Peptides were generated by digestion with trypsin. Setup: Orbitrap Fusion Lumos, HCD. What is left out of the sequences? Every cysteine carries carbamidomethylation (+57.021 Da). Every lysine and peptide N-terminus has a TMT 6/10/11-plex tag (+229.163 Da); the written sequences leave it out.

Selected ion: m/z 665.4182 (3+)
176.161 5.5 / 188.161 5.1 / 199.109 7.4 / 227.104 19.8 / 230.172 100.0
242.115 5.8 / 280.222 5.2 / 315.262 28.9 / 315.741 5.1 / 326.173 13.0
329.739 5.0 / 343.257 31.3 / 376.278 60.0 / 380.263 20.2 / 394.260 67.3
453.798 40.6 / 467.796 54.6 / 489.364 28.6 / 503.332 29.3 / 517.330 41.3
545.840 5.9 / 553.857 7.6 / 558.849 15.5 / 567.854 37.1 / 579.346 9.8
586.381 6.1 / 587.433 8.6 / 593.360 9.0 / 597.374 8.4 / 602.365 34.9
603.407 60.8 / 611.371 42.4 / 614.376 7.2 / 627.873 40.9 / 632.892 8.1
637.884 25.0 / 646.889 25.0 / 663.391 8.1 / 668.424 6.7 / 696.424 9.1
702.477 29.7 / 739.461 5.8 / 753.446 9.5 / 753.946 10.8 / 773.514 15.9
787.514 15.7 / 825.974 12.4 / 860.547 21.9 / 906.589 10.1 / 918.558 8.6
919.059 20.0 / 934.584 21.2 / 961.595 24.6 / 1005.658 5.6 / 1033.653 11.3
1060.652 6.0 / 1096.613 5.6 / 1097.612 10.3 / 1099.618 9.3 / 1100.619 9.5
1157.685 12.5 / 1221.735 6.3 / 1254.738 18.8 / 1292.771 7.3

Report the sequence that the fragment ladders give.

The precursor sits at m/z 665.4182 with charge 3+, so the neutral mass is 1993.233 Da.

y ladder from the C-terminus, baseline water + proton = 19.018:
y1 376.278: +357.260 = K(+229.16)
y2 489.364: +113.086 = L/I
y3 603.407: +114.043 = N
y4 702.477: +99.070 = V
y5 773.514: +71.037 = A
y6 860.547: +87.033 = S
y7 961.595: +101.048 = T
Subtract the last y ion from the whole peptide (MH+): 1032.65 = a gap of unknown composition

Take a proton (1.007) as the start and read the b series from the N-terminus:
b1 587.433: +586.426 = K(+229.16) with the terminal +229.16
b3 787.514: +200.081 = a mass that would fit A + E
b4 934.584: +147.070 = F
b5 1033.653: +99.069 = V
b7 1221.735: +188.082 = a mass that would fit S + T
b8 1292.771: +71.036 = A

The steps fix K[200.081 Da]FVTSAVNLK, where a mass stands for residues that they leave open. L is written for L/I.

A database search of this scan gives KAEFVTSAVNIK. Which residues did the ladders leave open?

Gap 200.081 -> AE (200.080)
Total: 1993.218 Da calculated, 1993.233 Da from the precursor.

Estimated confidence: 0.99
Interpreted peaks:
intact tag 230.172
b3^2+ 394.260
y3 603.407
y1 376.278
b4^2+ 467.796
b7^2+ 611.371
b5^2+ 517.330
b6^2+ 567.854
b7-H2O^2+ 602.365
y4 702.477
y2 489.364
b8-H2O^2+ 637.884
b8^2+ 646.889
y7 961.595
y6 860.547
b4 934.584
y5 773.514
b3 787.514
b6-H2O^2+ 558.849
b5 1033.653
b10^2+ 13C 753.946
a4 906.589
b10^2+ 753.446
b9^2+ 696.424
b1 587.433
b8 1292.771
b7 1221.735
y3-NH3 586.381
a5 1005.658
b2^2+ 329.739